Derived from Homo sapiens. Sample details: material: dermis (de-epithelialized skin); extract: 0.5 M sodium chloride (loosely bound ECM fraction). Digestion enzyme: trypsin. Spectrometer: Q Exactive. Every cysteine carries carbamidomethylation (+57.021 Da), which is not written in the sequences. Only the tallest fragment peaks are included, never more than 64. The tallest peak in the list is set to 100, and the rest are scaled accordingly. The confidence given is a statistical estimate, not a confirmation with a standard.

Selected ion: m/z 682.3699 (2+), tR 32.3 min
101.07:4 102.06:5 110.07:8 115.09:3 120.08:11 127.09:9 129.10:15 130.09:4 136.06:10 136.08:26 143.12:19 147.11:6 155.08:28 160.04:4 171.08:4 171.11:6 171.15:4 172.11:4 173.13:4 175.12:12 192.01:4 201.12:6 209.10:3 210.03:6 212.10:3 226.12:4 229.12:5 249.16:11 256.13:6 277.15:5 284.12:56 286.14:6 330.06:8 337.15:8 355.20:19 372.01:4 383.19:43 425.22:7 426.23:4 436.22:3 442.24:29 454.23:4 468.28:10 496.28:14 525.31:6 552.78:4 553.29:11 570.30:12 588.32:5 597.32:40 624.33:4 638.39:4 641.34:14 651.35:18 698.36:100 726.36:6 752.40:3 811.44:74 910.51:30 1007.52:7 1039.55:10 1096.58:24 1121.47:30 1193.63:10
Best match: GLPGEVLGAQP[Oxidation]GPR
Confidence: favoured, 70%
Precursor neutral mass: 1362.725 Da
Peak annotations:
101.07 4 imm Q
102.06 5 imm E
110.07 8 unassigned
115.09 3 unassigned
120.08 11 unassigned
127.09 9 internal PG-CO
129.10 15 unassigned
130.09 4 unassigned
136.06 10 unassigned
136.08 26 unassigned
143.12 19 a2
147.11 6 unassigned
155.08 28 internal PG
160.04 4 unassigned
171.08 4 internal P[Oxidation]G
171.11 6 b2
171.15 4 unassigned
172.11 4 unassigned
173.13 4 unassigned
175.12 12 y1
192.01 4 unassigned
201.12 6 internal EV-CO
209.10 3 unassigned
210.03 6 unassigned
212.10 3 unassigned
226.12 4 unassigned
229.12 5 internal EV
249.16 11 unassigned
256.13 6 unassigned
277.15 5 unassigned
284.12 56 internal PGE
286.14 6 internal GEV
330.06 8 unassigned
337.15 8 unassigned
355.20 19 unassigned
372.01 4 unassigned
383.19 43 internal PGEV
425.22 7 y4-NH3
426.23 4 a5
436.22 3 b5-H2O
442.24 29 y4
454.23 4 b5
468.28 10 unassigned
496.28 14 internal PGEVL
525.31 6 a6
552.78 4 unassigned
553.29 11 b6
570.30 12 y5
588.32 5 unassigned
597.32 40 y12^2
624.33 4 unassigned
638.39 4 unassigned
641.34 14 y6
651.35 18 unassigned
698.36 100 y7
726.36 6 unassigned
752.40 3 unassigned
811.44 74 y8
910.51 30 y9
1007.52 7 unassigned
1039.55 10 y10
1096.58 24 y11
1121.47 30 unassigned
1193.63 10 y12